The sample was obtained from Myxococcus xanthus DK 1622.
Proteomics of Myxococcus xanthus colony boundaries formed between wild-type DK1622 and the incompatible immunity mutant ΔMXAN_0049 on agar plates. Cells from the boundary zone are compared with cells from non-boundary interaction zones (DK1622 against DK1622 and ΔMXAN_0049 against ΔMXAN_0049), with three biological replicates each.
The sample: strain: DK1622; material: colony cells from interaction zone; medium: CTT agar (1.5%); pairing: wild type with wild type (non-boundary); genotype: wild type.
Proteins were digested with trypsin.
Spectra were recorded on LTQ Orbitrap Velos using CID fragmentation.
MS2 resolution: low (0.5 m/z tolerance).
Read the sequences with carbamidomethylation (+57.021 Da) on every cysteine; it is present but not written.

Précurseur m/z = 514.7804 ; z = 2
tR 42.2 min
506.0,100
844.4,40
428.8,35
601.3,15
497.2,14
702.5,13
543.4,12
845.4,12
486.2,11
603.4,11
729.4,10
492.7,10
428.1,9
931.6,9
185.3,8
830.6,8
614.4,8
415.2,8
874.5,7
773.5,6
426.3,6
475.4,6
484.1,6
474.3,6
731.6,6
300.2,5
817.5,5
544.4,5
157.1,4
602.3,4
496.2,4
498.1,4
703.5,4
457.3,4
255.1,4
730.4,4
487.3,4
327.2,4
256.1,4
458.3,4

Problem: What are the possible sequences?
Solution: PGTAVEVVEK
Reliability: very high, 99%
Not ruled out: nothing close

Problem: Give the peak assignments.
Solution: y4 (474.3), y5 +E (603.4), y6 +V (702.5), y7 +A (773.5), y8 +T (874.5), y9 +G (931.6), b3 +PGT (256.1), b4 +A (327.2), b5 +V (426.3), y8-18^2 (428.8), prec-18^2 (506.0), y6+i (703.5)

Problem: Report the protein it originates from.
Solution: Small ribosomal subunit protein uS4A (rpsD1, Q1D749), residues 141 to 150.

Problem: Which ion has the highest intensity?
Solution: Assignment for m/z 506.0: prec-18^2, i.e. the whole peptide after loss of water.

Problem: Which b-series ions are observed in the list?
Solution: b3, b4 and b5.